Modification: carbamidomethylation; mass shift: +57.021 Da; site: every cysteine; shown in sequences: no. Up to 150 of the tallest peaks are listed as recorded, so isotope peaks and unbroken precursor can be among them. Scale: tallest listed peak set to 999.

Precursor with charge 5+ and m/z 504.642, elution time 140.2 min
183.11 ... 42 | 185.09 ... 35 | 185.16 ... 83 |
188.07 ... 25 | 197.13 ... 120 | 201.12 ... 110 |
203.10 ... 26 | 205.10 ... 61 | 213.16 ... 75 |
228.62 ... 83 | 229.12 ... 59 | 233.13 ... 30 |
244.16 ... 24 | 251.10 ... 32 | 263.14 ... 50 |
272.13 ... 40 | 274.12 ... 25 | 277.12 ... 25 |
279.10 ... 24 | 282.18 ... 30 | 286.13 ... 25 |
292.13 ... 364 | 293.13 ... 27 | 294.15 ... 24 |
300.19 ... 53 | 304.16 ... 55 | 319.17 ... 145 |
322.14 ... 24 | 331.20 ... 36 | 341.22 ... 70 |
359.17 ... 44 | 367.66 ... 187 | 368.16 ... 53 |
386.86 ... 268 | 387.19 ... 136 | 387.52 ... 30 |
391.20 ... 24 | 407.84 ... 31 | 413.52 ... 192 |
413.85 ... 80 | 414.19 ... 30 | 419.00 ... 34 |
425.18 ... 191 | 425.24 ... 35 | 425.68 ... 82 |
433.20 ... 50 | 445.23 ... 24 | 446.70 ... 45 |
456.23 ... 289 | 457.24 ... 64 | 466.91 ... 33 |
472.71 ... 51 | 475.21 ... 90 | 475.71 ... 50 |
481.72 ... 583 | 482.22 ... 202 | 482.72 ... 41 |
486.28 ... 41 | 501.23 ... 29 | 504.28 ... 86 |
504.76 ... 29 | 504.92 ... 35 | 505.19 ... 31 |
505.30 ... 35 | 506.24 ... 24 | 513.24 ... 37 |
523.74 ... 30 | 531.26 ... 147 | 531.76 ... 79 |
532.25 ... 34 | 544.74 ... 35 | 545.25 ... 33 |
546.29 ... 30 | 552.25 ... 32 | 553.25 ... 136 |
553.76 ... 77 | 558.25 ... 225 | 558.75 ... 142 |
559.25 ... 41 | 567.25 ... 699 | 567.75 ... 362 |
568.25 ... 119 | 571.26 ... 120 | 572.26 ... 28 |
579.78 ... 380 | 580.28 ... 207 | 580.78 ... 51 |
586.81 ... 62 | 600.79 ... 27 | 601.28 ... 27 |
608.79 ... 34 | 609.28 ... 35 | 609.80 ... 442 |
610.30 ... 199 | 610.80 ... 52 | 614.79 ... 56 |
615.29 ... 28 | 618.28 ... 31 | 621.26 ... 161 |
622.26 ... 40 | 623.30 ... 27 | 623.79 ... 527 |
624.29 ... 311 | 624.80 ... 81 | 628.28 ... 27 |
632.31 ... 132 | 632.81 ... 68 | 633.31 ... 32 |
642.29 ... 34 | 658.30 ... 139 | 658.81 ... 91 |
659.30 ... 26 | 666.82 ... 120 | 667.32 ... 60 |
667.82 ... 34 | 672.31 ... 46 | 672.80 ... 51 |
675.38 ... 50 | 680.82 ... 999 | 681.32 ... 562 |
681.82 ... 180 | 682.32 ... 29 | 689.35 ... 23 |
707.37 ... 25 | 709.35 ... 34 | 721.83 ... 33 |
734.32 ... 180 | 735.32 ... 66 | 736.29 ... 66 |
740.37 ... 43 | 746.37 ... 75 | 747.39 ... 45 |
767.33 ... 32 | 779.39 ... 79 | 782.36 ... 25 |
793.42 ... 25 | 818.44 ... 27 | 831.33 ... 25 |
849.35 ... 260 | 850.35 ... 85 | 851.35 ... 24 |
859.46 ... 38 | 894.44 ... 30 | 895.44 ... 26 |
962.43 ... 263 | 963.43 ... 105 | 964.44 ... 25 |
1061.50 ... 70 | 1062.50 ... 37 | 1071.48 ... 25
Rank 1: RDSFDDRGPSLNPVLDYDHGSR with an M+1 precursor, 0.90
Modifications: none
Explained intensity: 71%
Bonds covered: 17 of 21
Species: Homo sapiens
Precursor neutral mass: 2518.174 Da (M+1 peak)
Peak identities: 319.17 y3; 456.23 y4; 228.62 y4++; 571.26 y5; 286.13 y5++; 734.32 y6; 367.66 y6++; 849.35 y7; 425.18 y7++; 962.43 y8; 481.72 y8++; 1061.50 y9; 531.26 y9++; 579.78 y10++; 386.86 y10+++; 272.13 b2; 359.17 b3; 621.26 b5; 736.29 b6; 446.70 b7++; 475.21 b8++; 523.74 b9++; 567.25 b10++; 623.79 b11++; 680.82 b12++; 553.25 y5-H2O; 831.33 y7-H2O; 472.71 y8-H2O++; 628.28 y11-NH3++; 558.25 b10-H2O++; 614.79 b11-H2O++; 615.29 b11-NH3++; 672.31 b12-NH3++; 183.11 SL-H2O internal; 185.09 PS internal; 185.16 VL-CO internal; 197.13 PV internal; 201.12 SL internal; 213.16 VL internal; 229.12 LD internal; 251.10 DY-CO internal; 279.10 DY internal; 425.24 PVLD internal; 368.16 y6++ M+1; 387.19 y10+++ M+1; 387.52 y10+++ M+2; 425.68 y7++ M+1; 457.24 y4 M+1; 475.71 b8++ M+1; 482.22 y8++ M+1; 482.72 y8++ M+2; 531.76 y9++ M+1; 532.25 y9++ M+2; 558.75 b10-H2O++ M+1; 559.25 b10-H2O++ M+2; 567.75 b10++ M+1; 568.25 b10++ M+2; 572.26 y5 M+1; 580.28 y10++ M+1; 580.78 y10++ M+2; 622.26 b5 M+1; 624.29 b11++ M+1; 624.80 b11++ M+2; 672.80 b12-NH3++ M+1; 681.32 b12++ M+1; 681.82 b12++ M+2; 682.32 b12++ M+3; 735.32 y6 M+1; 850.35 y7 M+1; 851.35 y7 M+2; 963.43 y8 M+1; 964.44 y8 M+2; 1062.50 y9 M+1

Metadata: The sample analysed here came from Homo sapiens. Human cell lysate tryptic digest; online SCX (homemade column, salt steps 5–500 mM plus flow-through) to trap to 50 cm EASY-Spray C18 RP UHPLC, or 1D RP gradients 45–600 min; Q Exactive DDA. Recorded for this sample: material: cell lysate tryptic digest; method: 1D RP UHPLC-MS/MS, 480 min gradient. Digest: trypsin. Spectra were acquired by HCD fragmentation.